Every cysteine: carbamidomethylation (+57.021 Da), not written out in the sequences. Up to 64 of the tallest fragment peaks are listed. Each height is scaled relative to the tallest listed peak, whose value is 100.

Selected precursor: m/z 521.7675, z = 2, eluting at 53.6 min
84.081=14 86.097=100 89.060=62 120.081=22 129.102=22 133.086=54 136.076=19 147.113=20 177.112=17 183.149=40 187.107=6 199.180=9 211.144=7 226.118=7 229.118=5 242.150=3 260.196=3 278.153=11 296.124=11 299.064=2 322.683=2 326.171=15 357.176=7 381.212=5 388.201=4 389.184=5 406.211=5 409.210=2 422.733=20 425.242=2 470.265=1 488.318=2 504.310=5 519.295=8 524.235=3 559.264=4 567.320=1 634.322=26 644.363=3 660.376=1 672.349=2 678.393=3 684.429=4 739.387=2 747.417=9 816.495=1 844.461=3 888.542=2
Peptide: [Gln->pyro-Glu]-QSPIDLQMK - 0.99
Mods: cyclisation to pyroglutamate on the N-terminus; Calculated mass: 1041.5165 Da; Error: +3.8 ppm; Backbone bonds with an ion: 7 of 8; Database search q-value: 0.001; Observed mass: 1041.520 Da
Fragment matches: {"imm. K-NH3": 84.08, "imm. L/I": 86.10, "y1-H2O": 129.10, "y1": 147.11, "y2": 278.15, "b3": 296.12, "internal PID": 326.17, "internal DLQ": 357.18, "a4": 381.21, "y3-H2O": 388.20, "y3-NH3": 389.18, "y3": 406.21, "b4": 409.21, "y7++": 422.73, "y4": 519.30, "b5": 524.24, "y5": 634.32, "y7": 844.46}

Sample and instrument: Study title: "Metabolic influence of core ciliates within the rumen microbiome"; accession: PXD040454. The origin of the sample is Capra hircus. For digestion, trypsin was used. The experiment used Q Exactive HF as its mass spectrometer.